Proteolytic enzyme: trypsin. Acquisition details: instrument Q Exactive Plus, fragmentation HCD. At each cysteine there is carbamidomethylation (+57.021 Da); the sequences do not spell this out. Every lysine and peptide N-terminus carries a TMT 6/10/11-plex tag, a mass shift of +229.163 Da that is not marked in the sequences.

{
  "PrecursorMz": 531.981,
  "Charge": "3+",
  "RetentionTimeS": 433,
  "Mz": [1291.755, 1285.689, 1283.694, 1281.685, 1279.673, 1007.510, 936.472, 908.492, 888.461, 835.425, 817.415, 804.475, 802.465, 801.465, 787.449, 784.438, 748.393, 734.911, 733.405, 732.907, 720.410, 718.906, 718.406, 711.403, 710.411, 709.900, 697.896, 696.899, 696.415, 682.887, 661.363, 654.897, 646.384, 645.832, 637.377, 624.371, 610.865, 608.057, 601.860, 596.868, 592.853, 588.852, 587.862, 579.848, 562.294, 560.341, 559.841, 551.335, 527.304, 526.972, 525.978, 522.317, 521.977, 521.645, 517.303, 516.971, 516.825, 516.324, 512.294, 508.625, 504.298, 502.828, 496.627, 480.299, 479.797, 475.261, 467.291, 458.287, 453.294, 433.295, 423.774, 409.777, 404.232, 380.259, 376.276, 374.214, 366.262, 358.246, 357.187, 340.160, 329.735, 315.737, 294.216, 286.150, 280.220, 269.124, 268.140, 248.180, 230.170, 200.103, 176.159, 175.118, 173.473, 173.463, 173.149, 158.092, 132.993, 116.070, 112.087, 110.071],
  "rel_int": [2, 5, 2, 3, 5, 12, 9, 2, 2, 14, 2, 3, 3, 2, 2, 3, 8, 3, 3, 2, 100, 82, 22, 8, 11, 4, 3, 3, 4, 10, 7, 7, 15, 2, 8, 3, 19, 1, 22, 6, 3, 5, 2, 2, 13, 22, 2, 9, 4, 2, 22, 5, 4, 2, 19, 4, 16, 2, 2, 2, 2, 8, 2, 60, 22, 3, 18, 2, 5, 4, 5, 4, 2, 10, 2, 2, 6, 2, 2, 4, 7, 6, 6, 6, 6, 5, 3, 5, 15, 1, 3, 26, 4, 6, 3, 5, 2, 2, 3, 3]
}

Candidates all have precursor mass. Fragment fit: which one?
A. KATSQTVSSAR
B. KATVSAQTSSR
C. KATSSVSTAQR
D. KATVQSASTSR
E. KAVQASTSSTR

Selected: C, KATSSVSTAQR. Matched b and y ions by option: 11 for A, 8 for B, 20 for C, 8 for D and 6 for E.

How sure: confident
Peak annotations:
175.12	y1
560.34	b7 2+
601.86	b8-H2O 2+
525.98	parent-H2O 3+
610.87	b8 2+
467.29	b5 2+
516.83	b6 2+
230.17	intact tag
646.38	b9 2+
835.43	y8
562.29	y5
1007.51	y10
710.41	b10 2+
380.26	b3 2+
551.34	b7-H2O 2+
936.47	y9
637.38	b9-H2O 2+
748.39	y7
329.74	b2 2+
661.36	y6
294.22	b1 2+
286.15	y2-NH3
423.77	b4 2+
158.09	y1-NH3
475.26	y4
112.09	imm R-NH3
374.21	y3
458.29	b5-H2O 2+
357.19	y3-NH3
817.42	y8-H2O
1291.76	b9